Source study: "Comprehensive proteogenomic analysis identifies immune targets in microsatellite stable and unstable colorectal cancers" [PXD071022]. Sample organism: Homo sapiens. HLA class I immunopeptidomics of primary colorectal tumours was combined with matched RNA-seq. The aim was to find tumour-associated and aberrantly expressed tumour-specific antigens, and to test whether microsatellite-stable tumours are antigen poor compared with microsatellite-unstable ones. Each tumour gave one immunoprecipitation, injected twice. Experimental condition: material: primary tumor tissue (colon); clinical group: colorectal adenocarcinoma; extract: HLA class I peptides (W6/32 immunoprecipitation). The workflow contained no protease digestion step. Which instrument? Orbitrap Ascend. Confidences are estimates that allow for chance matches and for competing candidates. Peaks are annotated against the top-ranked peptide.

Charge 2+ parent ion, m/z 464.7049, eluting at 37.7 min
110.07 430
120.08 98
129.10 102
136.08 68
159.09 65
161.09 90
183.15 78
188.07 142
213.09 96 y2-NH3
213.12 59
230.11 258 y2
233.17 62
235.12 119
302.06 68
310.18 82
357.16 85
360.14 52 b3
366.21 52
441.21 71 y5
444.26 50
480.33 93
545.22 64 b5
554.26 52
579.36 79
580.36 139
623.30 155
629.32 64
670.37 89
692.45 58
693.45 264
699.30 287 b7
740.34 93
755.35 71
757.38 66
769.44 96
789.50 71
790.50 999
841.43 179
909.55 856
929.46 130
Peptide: MPMQGPGPN
Confidence in the match: 0.90
Next best: nothing close
Modifications: none
Calculated mass: 927.3943 Da
Error: +1.1 ppm
Intensity explained: 14%
Bond coverage: 4 of 8
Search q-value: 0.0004